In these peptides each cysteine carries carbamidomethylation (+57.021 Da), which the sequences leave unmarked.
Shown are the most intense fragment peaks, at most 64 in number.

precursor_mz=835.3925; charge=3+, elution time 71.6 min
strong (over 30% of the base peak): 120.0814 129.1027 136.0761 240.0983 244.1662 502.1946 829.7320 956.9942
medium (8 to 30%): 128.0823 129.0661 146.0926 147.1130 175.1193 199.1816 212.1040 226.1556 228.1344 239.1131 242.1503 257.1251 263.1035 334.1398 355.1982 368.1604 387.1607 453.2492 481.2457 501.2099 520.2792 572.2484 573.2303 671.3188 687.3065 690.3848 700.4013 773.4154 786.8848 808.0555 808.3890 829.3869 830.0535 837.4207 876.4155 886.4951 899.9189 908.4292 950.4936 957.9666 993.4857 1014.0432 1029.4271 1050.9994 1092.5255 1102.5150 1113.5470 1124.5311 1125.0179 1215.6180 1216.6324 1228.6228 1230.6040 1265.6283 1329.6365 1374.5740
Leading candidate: QQFDAVNEDKTDYLM[Oxidation]GLFEPK
Estimated probability: 99%
PTMs: oxidation on M15 | Error: -0.8 ppm | Share of listed intensity explained: 63% | Bond coverage: 13 of 20 | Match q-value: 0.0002 | Protein: Intestinal-type alkaline phosphatase isoform X1 (alpi.2, A0AC58IF05) | Location: 279-299 | Organism: Danio rerio | Order not fixed by the main ion series: N7-E8, D9-K10, T11-Y13, G16-L17, F18-E19
Interpreted peaks: 120.08: Imm-F, 129.10: y1-H2O, 136.08: Imm-Y, 147.11: y1, 226.16: y2-H2O, 239.11: b2-H2O, 240.10: b2-NH3, 244.17: y2, 257.13: b2, 263.10: internal FD, 334.14: internal FDA, 355.20: y3-H2O, 501.21: b4-H2O, 502.19: b4-NH3, 520.28: y4, 572.25: b5-H2O, 573.23: b5-NH3, 671.32: b6-H2O, 687.31: b12-H2O^2, 690.38: y6, 786.88: y13^2, 829.39: p-H2O^3, 837.42: y7, 899.92: y15-NH3^2, 908.43: y15^2, 950.49: y8, 957.97: y16^2, 993.49: y17^2, 1029.43: b9-H2O, 1051.00: y18^2, 1092.53: y19-CH4SO^2, 1124.53: y19^2, 1329.64: y11, 1374.57: b12-NH3

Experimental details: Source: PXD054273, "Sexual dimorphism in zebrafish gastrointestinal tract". The sample under study is from Danio rerio. Sample conditions: material: gastrointestinal tract. Enzyme used for proteolysis: trypsin. Precursors were fragmented using HCD; instrument: Q Exactive HF.